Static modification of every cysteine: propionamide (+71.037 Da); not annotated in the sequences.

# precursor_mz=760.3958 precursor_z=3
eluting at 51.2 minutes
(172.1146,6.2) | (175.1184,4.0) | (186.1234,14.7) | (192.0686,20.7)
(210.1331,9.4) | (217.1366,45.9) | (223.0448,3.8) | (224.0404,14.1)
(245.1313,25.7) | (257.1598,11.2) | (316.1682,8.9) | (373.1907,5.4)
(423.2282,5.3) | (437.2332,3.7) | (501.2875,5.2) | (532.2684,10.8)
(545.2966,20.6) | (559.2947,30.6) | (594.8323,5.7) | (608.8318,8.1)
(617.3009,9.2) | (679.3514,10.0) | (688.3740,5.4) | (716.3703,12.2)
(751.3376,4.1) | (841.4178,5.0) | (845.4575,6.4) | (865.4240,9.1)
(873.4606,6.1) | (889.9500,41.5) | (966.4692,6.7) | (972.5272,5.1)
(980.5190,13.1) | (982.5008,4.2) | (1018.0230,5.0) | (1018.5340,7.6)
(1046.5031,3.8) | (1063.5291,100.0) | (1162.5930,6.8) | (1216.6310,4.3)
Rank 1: MLAGKPPVEGHVPTWGFNSVR (prob. 99%)
Mods: none | Chemical formula: C104H159N29O27S | Calculated mass: 2278.1681 Da | Precursor mass error: -1.1 ppm | Share of listed intensity explained: 74% | Protein match: ADP-ribosylation factor-like protein 10 (Arl10, Q9QXJ4) | Protein positions: 95-115 | Precursor neutral mass: 2278.166 Da
Peak identities:
mz,ion
175.12,y1 +R
679.35,y6
865.42,y7 +W
966.47,y8 +T
1063.53,y9 +P
532.27,y9++
1162.59,y10 +V
841.42,y15++
889.95,y16++ +P
982.50,y18++ +GK
1018.02,y19++ +A
245.13,b2 +ML
316.17,b3 +A
373.19,b4 +G
501.29,b5 +K
980.52,b10
559.29,b11++ +H
1216.63,b12 +V
608.83,b12++
257.16,y2-NH3
1046.50,y9-NH3
217.14,a2
186.12,int. GK
617.30,int. PPVEGH

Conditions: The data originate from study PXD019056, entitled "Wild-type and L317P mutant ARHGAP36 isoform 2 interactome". Sample origin: Mus musculus. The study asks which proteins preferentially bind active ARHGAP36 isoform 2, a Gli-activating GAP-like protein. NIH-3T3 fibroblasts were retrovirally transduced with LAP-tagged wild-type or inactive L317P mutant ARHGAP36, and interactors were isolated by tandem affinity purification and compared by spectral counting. Conditions of this sample: strain: NIH-3T3; material: fibroblast cells; treatment: retroviral transduction of ARHGAP36-LAP; time: 24 hours after transduction; medium: DMEM with 10% calf serum; extract: LAP tandem affinity purification (anti-GFP and S-protein beads), on-bead digest. Protein digestion was performed with trypsin.